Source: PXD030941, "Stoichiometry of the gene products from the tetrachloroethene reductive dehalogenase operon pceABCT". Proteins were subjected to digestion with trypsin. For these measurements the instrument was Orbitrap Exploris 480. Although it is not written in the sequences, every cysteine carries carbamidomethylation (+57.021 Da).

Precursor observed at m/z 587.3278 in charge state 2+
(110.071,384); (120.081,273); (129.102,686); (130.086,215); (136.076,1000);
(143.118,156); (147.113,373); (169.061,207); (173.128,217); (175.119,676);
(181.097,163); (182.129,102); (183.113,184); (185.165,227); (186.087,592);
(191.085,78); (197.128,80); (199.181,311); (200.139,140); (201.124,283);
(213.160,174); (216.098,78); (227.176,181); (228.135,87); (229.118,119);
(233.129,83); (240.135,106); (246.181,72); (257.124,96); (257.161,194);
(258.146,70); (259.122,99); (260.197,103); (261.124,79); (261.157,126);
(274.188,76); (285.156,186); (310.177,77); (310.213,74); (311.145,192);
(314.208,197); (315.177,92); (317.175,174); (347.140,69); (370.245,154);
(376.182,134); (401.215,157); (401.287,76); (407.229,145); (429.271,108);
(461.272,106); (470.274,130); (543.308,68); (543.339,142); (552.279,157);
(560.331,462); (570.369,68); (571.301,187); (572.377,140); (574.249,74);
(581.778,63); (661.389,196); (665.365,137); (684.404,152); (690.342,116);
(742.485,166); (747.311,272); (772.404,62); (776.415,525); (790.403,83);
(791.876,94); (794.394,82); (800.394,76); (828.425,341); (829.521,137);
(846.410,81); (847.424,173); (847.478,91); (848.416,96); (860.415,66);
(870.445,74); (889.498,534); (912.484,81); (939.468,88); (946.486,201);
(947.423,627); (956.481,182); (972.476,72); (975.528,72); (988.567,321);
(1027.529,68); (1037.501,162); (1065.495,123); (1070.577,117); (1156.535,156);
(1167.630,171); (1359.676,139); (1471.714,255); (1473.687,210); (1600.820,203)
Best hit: GQVIDSLSQVK
Match confidence: 99%
Elemental formula: C50H88N14O18; Precursor error: +0.8 ppm; Share of listed intensity explained: 23%; Bonds covered: 7 of 10; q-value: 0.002; Neutral mass: 1172.641 Da; Order taken from the database: G1-Q2, S6-L7, S8-Q9
Matched peaks:
129.10 → y1-18
130.09 → y1-17
147.11 → y1
169.06 → b2-17
186.09 → b2
246.18 → y2
257.16 → a3
285.16 → b3
461.27 → y4
661.39 → y6
776.42 → y7
889.50 → y8
988.57 → y9
Likely also present: M[+15.9949]AQYIFTER, charge 2, m/z 587.78; its peaks: y1 175.12, b3 347.14, y4 552.28, y5 665.37, y6 828.43, y7 956.48